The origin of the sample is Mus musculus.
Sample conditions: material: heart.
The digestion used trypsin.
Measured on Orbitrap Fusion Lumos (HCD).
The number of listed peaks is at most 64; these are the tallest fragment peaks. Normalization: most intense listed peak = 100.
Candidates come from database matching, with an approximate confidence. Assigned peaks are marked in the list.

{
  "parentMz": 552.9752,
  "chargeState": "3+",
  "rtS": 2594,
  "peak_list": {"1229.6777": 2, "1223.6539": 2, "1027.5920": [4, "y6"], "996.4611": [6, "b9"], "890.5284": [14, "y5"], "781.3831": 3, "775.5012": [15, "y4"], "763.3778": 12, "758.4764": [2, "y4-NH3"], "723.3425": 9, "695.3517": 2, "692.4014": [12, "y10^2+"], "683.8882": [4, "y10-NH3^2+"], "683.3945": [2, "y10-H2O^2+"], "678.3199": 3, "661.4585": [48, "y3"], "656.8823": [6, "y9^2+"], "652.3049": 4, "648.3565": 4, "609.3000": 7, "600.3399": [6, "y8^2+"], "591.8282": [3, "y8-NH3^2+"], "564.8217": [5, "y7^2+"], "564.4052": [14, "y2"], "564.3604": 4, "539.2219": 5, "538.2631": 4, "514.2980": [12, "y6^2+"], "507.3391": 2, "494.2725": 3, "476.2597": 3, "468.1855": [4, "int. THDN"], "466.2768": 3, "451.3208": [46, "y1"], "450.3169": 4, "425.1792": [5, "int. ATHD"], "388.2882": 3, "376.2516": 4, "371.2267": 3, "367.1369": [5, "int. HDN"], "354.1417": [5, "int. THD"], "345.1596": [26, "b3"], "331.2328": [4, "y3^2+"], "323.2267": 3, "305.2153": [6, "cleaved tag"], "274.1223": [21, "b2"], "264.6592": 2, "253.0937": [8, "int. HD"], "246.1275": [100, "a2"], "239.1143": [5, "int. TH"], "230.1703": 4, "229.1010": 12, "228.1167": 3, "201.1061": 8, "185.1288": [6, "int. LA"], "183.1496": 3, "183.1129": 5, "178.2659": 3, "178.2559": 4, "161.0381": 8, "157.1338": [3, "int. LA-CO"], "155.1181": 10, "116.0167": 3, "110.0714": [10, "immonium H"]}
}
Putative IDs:
1. C[Carbamidomethyl]LALATHDNPLK[TMTpro] | 99%
Mods: carbamidomethylation on C1 and a TMTpro tag on K12; Molecular formula: C66[13C]7H122N18[15N]2O21S; Theoretical neutral mass: 1655.8990 Da; Precursor error: +2.9 ppm; Backbone bonds with an ion: 10 of 11; From protein: Sarcoplasmic/endoplasmic reticulum calcium ATPase 2 (Atp2a2, O55143); Location: 560-571; Species: Mus musculus; Precursor neutral mass: 1655.904 Da; Order not fixed by the main ion series: C1-L2